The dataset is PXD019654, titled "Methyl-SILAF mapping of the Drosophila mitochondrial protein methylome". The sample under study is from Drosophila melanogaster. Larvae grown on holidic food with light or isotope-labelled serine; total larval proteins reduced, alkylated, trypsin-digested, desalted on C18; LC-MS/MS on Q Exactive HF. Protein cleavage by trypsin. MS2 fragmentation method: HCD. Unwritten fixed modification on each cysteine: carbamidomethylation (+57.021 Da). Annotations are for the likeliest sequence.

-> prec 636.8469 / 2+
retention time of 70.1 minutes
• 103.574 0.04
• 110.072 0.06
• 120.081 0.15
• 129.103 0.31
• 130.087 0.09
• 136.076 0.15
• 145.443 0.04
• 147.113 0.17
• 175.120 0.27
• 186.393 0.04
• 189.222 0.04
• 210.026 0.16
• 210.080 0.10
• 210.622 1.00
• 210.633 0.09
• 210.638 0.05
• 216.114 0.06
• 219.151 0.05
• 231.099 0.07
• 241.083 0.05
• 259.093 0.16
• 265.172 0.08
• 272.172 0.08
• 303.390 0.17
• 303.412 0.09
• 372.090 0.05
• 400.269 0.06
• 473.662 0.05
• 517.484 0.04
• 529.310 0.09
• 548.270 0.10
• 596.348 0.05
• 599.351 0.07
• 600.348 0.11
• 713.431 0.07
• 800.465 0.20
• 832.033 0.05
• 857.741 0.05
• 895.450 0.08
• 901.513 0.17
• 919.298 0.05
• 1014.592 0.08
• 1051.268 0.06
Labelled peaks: y(1) 175.120; y(7) 800.465; y(8) 901.513; b(2) 259.093; y(5) 600.348; y(4) 529.310; y(2) 272.172; y(9) 1014.592; y(6) 713.431; a(2) 231.099; y(3) 400.269; b(2)-H2O 241.083
Proposed sequence: EELTSLAEKPR, firm
Monoisotopic mass: 1271.6721 Da | Bonds covered: 9 of 10 | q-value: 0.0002 | Stretches of unproven order: none